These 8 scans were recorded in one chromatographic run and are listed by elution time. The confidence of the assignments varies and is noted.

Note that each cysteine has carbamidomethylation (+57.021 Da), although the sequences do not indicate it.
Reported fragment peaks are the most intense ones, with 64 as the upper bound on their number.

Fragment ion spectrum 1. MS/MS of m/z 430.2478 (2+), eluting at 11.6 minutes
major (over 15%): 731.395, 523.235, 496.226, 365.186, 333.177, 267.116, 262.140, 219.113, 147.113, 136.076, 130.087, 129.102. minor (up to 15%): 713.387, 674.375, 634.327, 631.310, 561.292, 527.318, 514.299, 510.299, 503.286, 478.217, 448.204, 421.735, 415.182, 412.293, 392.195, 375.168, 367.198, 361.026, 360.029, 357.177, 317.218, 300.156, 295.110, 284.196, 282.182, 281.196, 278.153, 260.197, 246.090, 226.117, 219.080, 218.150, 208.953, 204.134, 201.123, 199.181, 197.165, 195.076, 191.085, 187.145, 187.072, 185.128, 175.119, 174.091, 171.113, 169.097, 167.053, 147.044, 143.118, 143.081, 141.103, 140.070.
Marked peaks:
y1-H2O: 129.102
y1: 147.113
y1-NH3: 130.087
y7: 731.395
y3: 333.177
y2: 262.140
y5: 561.292
y4: 448.204
b2-NH3: 169.097
b7: 713.387
b3-NH3: 282.182
b4: 412.293
y6: 674.375
b5: 527.318
LN(+0.98)A internal: 300.156
precursor-NH3++: 421.735
b5-NH3: 510.299
LN(+0.98)AD internal: 415.182
b3-H2O: 281.196
GIL internal: 284.196
Candidates:
1) KGILN(+0.98)ADK 0.99
Mods: deamidation on N5; Precursor error: -0.0 ppm

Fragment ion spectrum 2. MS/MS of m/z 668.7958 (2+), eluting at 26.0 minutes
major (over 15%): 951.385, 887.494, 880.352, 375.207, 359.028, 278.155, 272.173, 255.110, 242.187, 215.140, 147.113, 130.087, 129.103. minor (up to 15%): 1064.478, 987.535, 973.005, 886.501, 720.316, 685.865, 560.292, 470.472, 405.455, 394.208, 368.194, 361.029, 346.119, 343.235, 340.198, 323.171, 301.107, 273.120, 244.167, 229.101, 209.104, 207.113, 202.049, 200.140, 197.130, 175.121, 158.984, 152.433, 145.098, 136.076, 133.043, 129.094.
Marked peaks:
y1-H2O: 129.103
y3: 375.207
y8: 951.385
y1: 147.113
y1-NH3: 130.087
y7: 880.352
y2: 278.155
b4-H2O: 255.110
y6: 720.316
immonium C(cam): 133.043
b5-H2O: 368.194
b4: 273.120
y9: 1064.478
CGQ internal: 346.119
y5: 560.292
Candidates:
1) GGGTLACCGQPMK 0.99
Mods: only the fixed ones; Precursor error: +2.8 ppm

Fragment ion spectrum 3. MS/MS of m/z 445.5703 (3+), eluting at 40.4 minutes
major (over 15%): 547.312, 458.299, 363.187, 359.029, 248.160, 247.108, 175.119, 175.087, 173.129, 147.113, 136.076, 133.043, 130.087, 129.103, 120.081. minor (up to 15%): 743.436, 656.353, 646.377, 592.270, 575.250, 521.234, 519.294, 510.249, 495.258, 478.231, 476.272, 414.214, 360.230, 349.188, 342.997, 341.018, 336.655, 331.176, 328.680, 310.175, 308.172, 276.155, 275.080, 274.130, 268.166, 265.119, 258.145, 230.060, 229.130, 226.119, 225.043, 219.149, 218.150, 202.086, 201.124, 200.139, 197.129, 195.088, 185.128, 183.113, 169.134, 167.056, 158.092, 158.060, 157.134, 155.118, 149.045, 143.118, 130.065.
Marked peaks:
immonium Y: 136.076
y1-H2O: 129.103
y1: 147.113
y1-NH3: 130.087
y3: 363.187
y5: 547.312
y6: 646.377
APV internal: 268.166
y4: 476.272
y7: 743.436
KYN(+0.98)A internal: 478.231
b5: 592.270
y2-H2O: 258.145
y2: 276.155
b6-NH3++: 336.655
b2-NH3: 226.119
b4: 521.234
b5-NH3: 575.250
Candidates:
1) NKYN(+0.98)APVAISEK 0.60
2) N(+0.98)KYNAPVAISEK 0.35

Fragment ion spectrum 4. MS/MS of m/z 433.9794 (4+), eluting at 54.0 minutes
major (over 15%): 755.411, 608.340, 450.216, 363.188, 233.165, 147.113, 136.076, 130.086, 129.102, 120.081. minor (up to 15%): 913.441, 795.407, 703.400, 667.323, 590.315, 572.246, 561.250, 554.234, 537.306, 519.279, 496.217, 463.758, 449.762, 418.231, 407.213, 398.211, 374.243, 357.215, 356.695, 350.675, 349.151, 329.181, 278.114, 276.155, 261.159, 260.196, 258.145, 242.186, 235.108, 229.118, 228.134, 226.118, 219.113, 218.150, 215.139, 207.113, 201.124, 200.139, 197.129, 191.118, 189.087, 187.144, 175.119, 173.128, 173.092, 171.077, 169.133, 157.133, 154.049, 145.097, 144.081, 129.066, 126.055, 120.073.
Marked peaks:
y1-H2O: 129.102
immonium F: 120.081
y1: 147.113
y1-NH3: 130.086
y3: 363.188
y4: 450.216
y2-H2O: 258.145
y5-NH3: 561.250
b2: 242.186
b7-H2O++: 398.211
b7++: 407.213
y2: 276.155
y3-H2O++: 173.092
b6++: 356.695
b8++: 463.758
Candidates:
1) LKAFDHTILDQSSEK with an M+1 precursor 0.99
Mods: none

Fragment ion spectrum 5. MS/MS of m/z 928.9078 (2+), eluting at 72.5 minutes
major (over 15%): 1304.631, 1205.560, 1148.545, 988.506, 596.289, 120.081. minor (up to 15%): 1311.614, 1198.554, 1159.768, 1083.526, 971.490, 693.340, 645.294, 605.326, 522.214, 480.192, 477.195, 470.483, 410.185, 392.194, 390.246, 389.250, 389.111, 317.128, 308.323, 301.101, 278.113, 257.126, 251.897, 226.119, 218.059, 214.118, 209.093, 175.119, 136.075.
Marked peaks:
y9: 988.506
y11: 1205.560
y10: 1148.545
y12: 1304.631
immonium F: 120.081
y1: 175.119
y5: 605.326
GC internal: 218.059
y3: 389.250
y9-NH3: 971.490
GCV internal: 317.128
Candidates:
1) FGMGCVGCPSAQSETLR 0.90
Mods: only the fixed ones; Precursor error: -0.3 ppm

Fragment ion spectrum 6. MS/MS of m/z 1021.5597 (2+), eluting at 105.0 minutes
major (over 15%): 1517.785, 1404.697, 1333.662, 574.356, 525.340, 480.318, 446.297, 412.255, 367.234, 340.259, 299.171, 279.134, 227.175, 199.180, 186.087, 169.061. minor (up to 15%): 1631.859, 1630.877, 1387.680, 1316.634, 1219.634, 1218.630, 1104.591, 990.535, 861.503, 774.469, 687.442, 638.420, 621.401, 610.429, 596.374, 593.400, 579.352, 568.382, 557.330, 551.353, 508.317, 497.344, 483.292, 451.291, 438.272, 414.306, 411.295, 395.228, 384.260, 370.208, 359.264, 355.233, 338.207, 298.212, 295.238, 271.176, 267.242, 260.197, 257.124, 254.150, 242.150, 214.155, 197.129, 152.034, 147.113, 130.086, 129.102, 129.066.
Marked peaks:
b3: 299.171
b2: 186.087
b4: 412.255
IL internal: 227.175
y13: 1404.697
y12: 1333.662
b5: 525.340
IL-CO internal: 199.180
ILL internal: 340.259
y5: 574.356
y14: 1517.785
b2-NH3: 169.061
y4: 446.297
a4: 384.260
a5: 497.344
y8: 861.503
b5-NH3: 508.317
y11 M+1: 1219.634
y2: 260.197
y10: 1104.591
y1: 147.113
b6: 638.420
y11: 1218.630
y7: 774.469
y15: 1630.877
b4-NH3: 395.228
y13-NH3: 1387.680
y3: 359.264
y1-H2O: 129.102
y5-NH3: 557.330
y12-NH3: 1316.634
a6: 610.429
QIL internal: 355.233
y1-NH3: 130.086
QI internal: 242.150
LLLA internal: 411.295
b6-NH3: 621.401
y6: 687.442
a3: 271.176
LLA internal: 298.212
QI-CO internal: 214.155
Candidates:
1) GQILLLAN(+0.98)NNESSIQSVIK 0.60
2) GQILLLANN(+0.98)NESSIQSVIK 0.35

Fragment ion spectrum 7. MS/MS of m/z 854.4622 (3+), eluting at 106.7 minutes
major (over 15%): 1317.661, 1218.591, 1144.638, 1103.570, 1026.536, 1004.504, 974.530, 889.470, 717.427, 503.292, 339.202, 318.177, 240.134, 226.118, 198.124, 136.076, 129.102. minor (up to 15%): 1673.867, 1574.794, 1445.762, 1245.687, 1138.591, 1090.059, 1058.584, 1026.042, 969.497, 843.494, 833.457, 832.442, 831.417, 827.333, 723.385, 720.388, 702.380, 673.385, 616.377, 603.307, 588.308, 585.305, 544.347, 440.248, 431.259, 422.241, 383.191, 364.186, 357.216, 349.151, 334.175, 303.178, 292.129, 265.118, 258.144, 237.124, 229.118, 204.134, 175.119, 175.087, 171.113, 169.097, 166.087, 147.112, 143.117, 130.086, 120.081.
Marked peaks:
PQ internal: 226.118
immonium Y: 136.076
y11: 1218.591
y9: 1004.504
IPQ internal: 339.202
y8: 889.470
y6: 717.427
y12: 1317.661
y10: 1103.570
PQ-CO internal: 198.124
y18++ M+1: 1026.536
y4: 503.292
EK-H2O internal: 240.134
y1: 175.119
PQITYV internal: 702.380
y20++: 1138.591
y7: 832.442
y17++: 969.497
b2: 171.113
y5: 616.377
PQIT internal: 440.248
y2: 303.178
TY internal: 265.118
y15: 1673.867
y18++: 1026.042
y13: 1445.762
a2: 143.117
y14: 1574.794
TYV internal: 364.186
VEK internal: 357.216
EK internal: 258.144
VE internal: 229.118
b13-NH3++: 720.388
y13++: 723.385
TY-CO internal: 237.124
y19++: 1090.059
Candidates:
1) LGIPQITYVEKVDVDGDTLTVQR with an M+2 precursor 0.99
Mods: none

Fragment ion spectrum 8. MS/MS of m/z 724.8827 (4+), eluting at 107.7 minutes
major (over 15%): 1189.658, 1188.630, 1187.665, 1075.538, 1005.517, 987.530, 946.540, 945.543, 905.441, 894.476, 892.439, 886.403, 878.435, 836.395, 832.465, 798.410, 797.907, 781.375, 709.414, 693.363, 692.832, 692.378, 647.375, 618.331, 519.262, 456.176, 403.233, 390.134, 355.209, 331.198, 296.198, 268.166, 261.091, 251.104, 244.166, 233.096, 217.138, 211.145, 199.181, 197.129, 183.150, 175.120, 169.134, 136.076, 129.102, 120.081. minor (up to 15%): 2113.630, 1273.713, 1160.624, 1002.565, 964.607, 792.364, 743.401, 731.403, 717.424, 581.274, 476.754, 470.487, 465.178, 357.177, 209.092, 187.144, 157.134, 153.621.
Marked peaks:
y6: 709.414
b9: 1075.538
b10: 1188.630
immonium Y: 136.076
y6++: 355.209
PDQD internal: 456.176
y18-NH3++: 987.530
PIG internal: 268.166
y14++ M+1: 798.410
y14++: 797.907
y12++: 692.832
y1: 175.120
b7: 905.441
y6-NH3: 692.378
y8++: 476.754
b6: 792.364
Candidates:
1) LEDRYDIVALLPIGYPDQDPSPRPR with an M+1 precursor 0.90
Mods: none

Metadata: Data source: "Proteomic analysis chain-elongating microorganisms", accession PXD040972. The sample: organism: Clostridium kluyveri-dominated enrichment culture; material: cell pellet; medium: mineral medium. Digest: trypsin. The instrument was Q Exactive, and the fragmentation method was HCD.